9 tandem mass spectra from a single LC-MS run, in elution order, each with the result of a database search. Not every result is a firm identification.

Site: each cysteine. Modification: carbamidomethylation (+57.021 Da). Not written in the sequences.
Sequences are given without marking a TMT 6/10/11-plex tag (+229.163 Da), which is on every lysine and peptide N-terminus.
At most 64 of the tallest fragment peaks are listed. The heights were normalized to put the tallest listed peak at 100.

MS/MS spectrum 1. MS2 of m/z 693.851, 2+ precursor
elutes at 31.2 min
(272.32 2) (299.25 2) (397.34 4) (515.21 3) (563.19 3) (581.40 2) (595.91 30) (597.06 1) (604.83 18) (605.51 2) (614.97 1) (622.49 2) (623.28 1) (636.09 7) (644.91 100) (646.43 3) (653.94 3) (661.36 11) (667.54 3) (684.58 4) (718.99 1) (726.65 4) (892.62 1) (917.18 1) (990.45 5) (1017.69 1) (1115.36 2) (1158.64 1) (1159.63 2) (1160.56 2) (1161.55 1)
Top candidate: S[Phospho]PS[Phospho]PKPR - possible, 40%
Fragment matches: y2 (272.32), y4 (726.65), b1 (397.34), b3 (661.36), y6-H3PO4 (892.62), b3-H3PO4 (563.19), b5-H3PO4 (1017.69), precursor-H3PO4^2 (644.91)

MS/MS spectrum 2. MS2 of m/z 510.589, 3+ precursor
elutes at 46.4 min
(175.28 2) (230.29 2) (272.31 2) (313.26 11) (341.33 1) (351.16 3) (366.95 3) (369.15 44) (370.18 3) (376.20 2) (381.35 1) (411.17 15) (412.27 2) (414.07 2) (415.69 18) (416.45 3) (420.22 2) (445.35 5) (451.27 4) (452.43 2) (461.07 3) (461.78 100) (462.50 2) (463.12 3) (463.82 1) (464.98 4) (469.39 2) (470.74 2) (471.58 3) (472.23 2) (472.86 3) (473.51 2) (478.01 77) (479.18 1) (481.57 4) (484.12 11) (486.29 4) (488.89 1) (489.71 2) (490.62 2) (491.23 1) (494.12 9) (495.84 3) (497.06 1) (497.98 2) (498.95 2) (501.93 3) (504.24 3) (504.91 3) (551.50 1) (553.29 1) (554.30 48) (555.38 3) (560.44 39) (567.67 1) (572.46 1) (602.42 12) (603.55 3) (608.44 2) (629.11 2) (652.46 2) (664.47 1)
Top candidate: none found

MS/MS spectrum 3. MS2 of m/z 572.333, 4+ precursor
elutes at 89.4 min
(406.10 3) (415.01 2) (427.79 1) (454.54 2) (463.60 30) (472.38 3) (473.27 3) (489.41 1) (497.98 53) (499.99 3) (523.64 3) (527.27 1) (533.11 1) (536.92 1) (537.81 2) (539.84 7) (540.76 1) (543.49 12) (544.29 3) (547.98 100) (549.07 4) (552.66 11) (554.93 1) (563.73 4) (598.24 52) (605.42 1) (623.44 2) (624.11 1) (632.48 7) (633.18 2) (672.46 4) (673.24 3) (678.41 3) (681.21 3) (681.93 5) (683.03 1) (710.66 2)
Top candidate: unassigned

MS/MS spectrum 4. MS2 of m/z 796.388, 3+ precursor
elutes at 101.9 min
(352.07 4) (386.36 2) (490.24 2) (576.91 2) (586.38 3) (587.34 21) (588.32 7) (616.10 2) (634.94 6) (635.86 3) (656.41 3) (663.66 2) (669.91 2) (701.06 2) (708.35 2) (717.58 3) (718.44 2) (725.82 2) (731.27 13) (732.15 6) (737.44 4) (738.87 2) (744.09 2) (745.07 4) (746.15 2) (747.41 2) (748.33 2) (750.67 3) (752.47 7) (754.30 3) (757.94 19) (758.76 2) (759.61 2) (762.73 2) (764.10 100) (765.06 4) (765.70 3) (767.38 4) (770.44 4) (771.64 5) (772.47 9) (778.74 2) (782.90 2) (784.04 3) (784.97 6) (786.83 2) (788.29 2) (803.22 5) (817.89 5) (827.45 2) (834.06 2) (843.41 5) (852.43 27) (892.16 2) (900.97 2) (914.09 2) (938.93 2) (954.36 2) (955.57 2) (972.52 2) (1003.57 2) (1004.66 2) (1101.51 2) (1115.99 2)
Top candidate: KDS[Phospho]GSSSVFAES[Phospho]PGGK - possible, 40%; KDSGSS[Phospho]SVFAES[Phospho]PGGK - unlikely, 20%; KDSGS[Phospho]SSVFAES[Phospho]PGGK - unlikely, 20%; KDSGSSS[Phospho]VFAES[Phospho]PGGK - unlikely, 15%
Fragment matches for the leading candidate: y5 (754.30), y8 (1101.51), y12^2 (731.27), y14^2 (843.41), b9^2 (717.58), y5-H3PO4 (656.41), y8-H3PO4 (1003.57), y4 or b1 (587.34), precursor-H3PO4^3 (764.10)

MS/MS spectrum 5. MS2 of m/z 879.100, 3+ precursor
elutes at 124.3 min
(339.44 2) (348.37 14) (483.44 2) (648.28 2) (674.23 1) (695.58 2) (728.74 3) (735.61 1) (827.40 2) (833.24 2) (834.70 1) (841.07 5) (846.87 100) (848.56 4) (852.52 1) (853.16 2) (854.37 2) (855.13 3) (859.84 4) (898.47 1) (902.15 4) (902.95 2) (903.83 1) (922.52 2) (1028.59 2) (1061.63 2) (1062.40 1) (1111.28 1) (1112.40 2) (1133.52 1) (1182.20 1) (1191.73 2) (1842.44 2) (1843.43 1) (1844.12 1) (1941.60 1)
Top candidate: ALS[Phospho]HDSIFFPESGQDPARPVR - probable, 90%
Bond coverage: 2 of 20 | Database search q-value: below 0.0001
Fragment matches: y6 (695.58), y6^2 (348.37), y16^2 (902.15), b3-H3PO4 (483.44), precursor-H3PO4^3 (846.87)

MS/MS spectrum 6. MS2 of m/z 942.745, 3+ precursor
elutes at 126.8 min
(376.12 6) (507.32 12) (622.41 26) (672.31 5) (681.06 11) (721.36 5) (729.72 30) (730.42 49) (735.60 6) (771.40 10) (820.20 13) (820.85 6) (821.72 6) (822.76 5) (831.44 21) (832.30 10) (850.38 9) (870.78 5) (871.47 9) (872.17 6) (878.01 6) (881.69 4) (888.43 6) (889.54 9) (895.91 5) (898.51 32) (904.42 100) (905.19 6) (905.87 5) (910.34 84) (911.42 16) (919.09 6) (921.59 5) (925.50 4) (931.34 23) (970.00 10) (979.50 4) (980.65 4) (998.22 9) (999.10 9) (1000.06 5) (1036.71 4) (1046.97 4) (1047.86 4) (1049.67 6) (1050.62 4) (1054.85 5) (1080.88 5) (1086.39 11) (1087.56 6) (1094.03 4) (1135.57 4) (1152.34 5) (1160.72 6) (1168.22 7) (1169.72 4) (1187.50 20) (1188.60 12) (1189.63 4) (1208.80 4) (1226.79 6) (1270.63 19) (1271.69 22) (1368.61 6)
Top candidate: EENQTGPTTT[Phospho]PS[Phospho]DTQDLDMK - possible, 55%; EENQTGPTTT[Phospho]PSDT[Phospho]QDLDMK - unlikely, 35%; EENQTGPTTTPS[Phospho]DT[Phospho]QDLDMK - unlikely, 10%
Fragment matches for the leading candidate: y2 (507.32), y3 (622.41), y4 (735.60), y5 (850.38), y10^2 (729.72), y11^2 (820.20), y12^2 (870.78), y14^2 (970.00), y15^2 (998.22), b5 (831.44), b6 (888.43), b8 (1086.39), b9 (1187.50), b10 (1368.61), y10-H3PO4^2 (681.06), y11-H3PO4^2 (771.40), b10-H3PO4 (1270.63), precursor-H3PO4^3 (910.34), b5 iso1 (832.30), b8 iso1 (1087.56), b9 iso1 (1188.60)

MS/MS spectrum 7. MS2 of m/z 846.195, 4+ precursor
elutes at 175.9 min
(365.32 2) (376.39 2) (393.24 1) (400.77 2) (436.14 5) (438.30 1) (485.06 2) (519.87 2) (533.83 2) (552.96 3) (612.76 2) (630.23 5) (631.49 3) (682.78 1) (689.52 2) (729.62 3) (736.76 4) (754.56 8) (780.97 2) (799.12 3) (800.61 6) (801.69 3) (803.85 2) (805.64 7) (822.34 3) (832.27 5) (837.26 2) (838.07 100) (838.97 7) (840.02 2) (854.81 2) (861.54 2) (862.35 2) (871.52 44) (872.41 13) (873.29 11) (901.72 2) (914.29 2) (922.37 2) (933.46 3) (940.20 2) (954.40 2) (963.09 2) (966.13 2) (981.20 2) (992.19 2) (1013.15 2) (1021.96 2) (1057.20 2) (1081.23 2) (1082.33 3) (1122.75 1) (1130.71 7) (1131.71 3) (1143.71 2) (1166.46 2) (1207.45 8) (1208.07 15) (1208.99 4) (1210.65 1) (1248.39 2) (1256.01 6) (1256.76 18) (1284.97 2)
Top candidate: LSLWAAPPGPPLSGGLS[Phospho]PDSKPGGAPSSSR - likely, 65%; LSLWAAPPGPPLSGGLSPDSKPGGAPSS[Phospho]SR - unlikely, 5%; LSLWAAPPGPPLSGGLSPDSKPGGAPSSS[Phospho]R - unlikely, 5%; LSLWAAPPGPPLSGGLSPDSKPGGAPS[Phospho]SSR - unlikely, 5%
Fragment matches for the leading candidate: y4 (436.14), y17^2 (933.46), y21^2 (1130.71), y23^2 (1208.07), y24^3 (838.07), b4 (729.62), b5 (800.61), b6 (871.52), b5 iso1 (801.69), b6 iso1 (872.41)

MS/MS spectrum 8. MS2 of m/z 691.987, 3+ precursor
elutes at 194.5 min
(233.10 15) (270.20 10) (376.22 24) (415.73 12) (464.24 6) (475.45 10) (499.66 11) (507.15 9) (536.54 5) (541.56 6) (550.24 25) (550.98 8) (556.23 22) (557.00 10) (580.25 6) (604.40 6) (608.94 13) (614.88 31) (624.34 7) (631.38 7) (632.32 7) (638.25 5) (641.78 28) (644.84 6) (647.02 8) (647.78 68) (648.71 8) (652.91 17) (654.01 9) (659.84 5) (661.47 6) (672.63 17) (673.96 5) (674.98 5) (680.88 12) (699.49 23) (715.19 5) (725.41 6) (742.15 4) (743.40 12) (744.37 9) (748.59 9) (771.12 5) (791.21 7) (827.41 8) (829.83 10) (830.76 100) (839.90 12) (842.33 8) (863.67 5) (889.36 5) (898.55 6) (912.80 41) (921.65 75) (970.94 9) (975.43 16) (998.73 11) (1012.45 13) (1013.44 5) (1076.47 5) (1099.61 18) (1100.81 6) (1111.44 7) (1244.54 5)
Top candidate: ILDQMPATPSS[Phospho]PMYVD - likely, 75%; ILDQMPATPS[Phospho]SPMYVD - unlikely, 10%
Fragment matches for the leading candidate: y2 (233.10), y5 (624.34), y8 (975.43), y9 (1076.47), y11 (1244.54), b4 (699.49), b7 (998.73), b8 (1099.61), b8^2 (550.24), b13^2 (839.90), b14^2 (921.65), b15^2 (970.94), b8-H2O^2 (541.56), b12-H3PO4^2 (725.41), b14-H2O^2 (912.80), b5 or b13-H2O^2 (830.76)

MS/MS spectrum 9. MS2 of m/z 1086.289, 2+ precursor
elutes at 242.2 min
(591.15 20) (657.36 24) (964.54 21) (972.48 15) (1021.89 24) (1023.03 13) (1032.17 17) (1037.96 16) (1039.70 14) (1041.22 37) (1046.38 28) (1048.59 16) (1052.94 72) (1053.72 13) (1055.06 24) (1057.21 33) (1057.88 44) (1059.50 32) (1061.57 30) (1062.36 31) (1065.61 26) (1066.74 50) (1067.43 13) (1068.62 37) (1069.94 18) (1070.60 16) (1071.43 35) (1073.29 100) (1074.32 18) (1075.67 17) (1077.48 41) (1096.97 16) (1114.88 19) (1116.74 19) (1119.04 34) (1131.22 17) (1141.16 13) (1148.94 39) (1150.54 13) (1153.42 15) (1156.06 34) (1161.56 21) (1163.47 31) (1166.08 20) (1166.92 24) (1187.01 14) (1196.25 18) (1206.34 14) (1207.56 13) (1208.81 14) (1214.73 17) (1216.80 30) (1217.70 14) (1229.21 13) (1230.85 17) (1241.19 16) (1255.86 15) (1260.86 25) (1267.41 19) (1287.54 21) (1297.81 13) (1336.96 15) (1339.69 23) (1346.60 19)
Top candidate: unassigned

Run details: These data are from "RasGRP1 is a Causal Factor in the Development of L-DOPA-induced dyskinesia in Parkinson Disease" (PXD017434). Sample: Mus musculus. Striatum lysed in RIPA, acetone precipitated, reduced/alkylated, trypsin digested, TMT labelled and pooled; phosphopeptides enriched with Fe-NTA; nanoLC on PepMap C18 (240 min gradient), Orbitrap Fusion SPS-MS3. Conditions of this sample: material: striatum; treatment: L-DOPA; extract: phosphopeptide enrichment (Fe-NTA). Peptides were produced with trypsin as the protease. Mass spectrometer Orbitrap Fusion, fragmentation CID. Fragment m/z values are accurate only to about 0.5.